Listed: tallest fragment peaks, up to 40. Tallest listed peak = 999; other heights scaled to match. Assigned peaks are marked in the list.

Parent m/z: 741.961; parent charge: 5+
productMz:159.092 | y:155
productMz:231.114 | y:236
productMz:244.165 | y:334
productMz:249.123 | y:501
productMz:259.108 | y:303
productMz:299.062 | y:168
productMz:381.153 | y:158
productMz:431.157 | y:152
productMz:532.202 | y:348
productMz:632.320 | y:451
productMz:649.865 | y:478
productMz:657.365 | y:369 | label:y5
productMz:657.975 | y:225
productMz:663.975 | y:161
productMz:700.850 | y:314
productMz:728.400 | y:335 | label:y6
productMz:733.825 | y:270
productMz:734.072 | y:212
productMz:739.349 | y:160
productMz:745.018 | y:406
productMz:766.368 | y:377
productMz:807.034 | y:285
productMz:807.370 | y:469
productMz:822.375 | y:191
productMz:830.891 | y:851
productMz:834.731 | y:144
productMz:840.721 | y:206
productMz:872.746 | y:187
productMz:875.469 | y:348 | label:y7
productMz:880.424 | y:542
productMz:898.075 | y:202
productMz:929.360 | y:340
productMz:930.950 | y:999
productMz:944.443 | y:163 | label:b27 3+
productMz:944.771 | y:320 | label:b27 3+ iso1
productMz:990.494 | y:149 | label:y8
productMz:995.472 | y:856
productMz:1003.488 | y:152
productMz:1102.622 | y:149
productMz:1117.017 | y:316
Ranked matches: {"LPENVTPEEQHKGTSVDGHSLASSNTDFAFSLYK": 0.60}

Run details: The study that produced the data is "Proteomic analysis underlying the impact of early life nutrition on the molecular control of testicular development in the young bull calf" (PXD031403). Sample species: Bos taurus. Sample details: material: testes parenchyma. Digestion: trypsin. The mass spectrometer used was Q Exactive, with HCD as the fragmentation method.